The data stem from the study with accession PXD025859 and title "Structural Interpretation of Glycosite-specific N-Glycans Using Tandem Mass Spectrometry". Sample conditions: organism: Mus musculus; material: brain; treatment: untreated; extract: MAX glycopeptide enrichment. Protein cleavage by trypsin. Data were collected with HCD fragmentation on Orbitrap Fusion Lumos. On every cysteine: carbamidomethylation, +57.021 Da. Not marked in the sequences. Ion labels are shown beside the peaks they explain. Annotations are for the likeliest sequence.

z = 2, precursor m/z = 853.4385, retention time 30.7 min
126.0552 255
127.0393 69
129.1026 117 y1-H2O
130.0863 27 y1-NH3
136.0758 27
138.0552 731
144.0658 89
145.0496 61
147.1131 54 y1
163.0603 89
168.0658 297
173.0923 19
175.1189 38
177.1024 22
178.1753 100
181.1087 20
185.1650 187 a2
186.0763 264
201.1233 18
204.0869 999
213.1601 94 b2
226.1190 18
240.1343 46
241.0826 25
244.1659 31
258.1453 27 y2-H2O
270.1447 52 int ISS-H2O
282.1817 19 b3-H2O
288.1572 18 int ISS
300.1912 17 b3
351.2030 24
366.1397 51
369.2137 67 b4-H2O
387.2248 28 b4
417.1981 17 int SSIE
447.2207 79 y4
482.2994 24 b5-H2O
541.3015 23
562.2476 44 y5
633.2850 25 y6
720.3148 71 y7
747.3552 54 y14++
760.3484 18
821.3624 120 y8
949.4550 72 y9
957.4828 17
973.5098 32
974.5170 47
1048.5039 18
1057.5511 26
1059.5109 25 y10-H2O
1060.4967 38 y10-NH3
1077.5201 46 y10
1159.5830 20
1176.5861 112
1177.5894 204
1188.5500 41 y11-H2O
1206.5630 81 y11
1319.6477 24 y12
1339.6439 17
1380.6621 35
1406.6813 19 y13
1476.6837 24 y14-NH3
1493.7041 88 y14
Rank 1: VISSIEQKTSADGNEK
Match confidence: 99%
Modifications: none
Theoretical neutral mass: 1704.8530 Da
Explained intensity: 29%
Bond coverage: 12 of 15
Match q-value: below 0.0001
Precursor neutral mass: 1704.862 Da
Order not shown by the fragments: V1-I2, G13-E15